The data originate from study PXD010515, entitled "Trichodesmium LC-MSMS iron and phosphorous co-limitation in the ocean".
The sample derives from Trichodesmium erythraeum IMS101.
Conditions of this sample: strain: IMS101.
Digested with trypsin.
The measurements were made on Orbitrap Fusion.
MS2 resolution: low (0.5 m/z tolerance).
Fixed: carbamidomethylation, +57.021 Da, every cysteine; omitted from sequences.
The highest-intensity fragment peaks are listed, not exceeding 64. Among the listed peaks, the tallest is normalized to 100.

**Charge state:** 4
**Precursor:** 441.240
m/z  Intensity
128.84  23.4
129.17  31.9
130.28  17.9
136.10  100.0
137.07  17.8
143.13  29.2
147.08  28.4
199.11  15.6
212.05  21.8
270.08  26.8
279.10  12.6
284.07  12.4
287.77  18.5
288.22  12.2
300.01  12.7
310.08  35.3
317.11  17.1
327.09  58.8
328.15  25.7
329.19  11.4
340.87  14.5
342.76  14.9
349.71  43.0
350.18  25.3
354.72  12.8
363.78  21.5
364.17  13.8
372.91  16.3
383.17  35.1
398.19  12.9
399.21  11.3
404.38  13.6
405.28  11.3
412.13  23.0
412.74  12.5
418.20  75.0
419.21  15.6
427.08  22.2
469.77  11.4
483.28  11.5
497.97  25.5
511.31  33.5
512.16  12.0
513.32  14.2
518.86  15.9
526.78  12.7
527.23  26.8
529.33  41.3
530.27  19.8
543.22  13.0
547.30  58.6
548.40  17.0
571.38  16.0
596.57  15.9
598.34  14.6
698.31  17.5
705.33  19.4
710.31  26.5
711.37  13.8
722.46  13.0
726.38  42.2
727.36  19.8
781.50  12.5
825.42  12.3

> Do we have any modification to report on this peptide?
The answer is no.

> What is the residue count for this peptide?
16 residues in total.

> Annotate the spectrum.
y1 +K 147.08; y3 +GI 317.11; y4 +T 418.20; y5 +E 547.30; y6 +Y 710.31; y7 +D 825.42; y9^2+ +PN 518.86; b7 726.38; b7^2+ 363.78; b8^2+ +P 412.13; b10^2+ +ND 527.23; b2-NH3 199.11; immonium Y 136.10; y4 13C 419.21; y5 13C 548.40; y6 13C 711.37; b7 13C 727.36

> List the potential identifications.
SKKPTIAPNDYETGIK, probability 0.99

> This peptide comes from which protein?
KAP NTPase domain-containing protein (Tery_3770, Q10Y56), residues 293 to 308.

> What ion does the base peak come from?
The signal at m/z 136.10 corresponds to immonium Y, namely the immonium ion of tyrosine.

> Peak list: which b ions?
b7, b8 and b10.

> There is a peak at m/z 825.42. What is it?
m/z 825.42 is y7: the last 7 residues (DYETGIK), charge 1+.